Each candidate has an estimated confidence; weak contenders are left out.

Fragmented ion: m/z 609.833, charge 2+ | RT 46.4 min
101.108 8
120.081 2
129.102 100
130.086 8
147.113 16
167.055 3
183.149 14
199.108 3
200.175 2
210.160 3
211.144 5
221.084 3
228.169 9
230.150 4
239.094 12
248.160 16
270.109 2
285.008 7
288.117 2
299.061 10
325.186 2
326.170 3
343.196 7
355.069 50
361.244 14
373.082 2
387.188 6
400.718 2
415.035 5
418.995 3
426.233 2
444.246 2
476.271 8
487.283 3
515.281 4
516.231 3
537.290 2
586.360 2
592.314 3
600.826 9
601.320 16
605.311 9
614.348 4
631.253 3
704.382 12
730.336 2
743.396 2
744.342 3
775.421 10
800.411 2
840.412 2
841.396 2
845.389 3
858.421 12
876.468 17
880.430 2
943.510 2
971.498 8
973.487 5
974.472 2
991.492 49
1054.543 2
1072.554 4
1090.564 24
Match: KVDTAVEDLTK [confident]
Mods: none
Chemical formula: C52H91N13O20
Monoisotopic mass: 1217.6503 Da
Explained intensity: 74%
Cleavages seen: 10 of 10
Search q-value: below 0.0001
Taxon: Bacillus atrophaeus
Residues the ladder does not order: none
Marked peaks:
m/z 129.102: y1-18
m/z 991.492: y9
m/z 1090.564: y10
m/z 876.468: y8
m/z 147.113: y1
m/z 601.320: precursor-17^2+
m/z 248.160: y2
m/z 361.244: y3
m/z 704.382: y6
m/z 858.421: b8
m/z 775.421: y7
m/z 228.169: b2
m/z 600.826: precursor-18^2+
m/z 605.311: y5
m/z 476.271: y4
m/z 971.498: b9
m/z 101.108: a1
m/z 130.086: y1-17
m/z 343.196: b3
m/z 387.188: internal VDTA
m/z 973.487: y9-18
m/z 211.144: b2-17
m/z 1072.554: b10
m/z 230.150: y2-18
m/z 614.348: b6
m/z 515.281: b5
m/z 210.160: b2-18
m/z 326.170: b3-17
m/z 743.396: b7
m/z 200.175: a2
m/z 943.510: a9
m/z 325.186: b3-18
m/z 426.233: b4-18
m/z 974.472: y9-17
m/z 1054.543: b10-18
m/z 444.246: b4
m/z 841.396: b8-17
m/z 840.412: b8-18
m/z 288.117: internal DTA
m/z 270.109: internal DTA-18

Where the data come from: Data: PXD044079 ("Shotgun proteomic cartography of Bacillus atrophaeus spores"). In terms of species, the sample is from Bacillus atrophaeus ATCC 9372. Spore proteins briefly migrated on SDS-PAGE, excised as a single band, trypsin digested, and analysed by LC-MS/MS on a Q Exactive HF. Recorded for this sample: strain: ATCC 9372; material: spores; extract: SDS-PAGE single band, trypsin digest. Proteolysis: trypsin. The mass spectrometer used for acquisition was Q Exactive HF.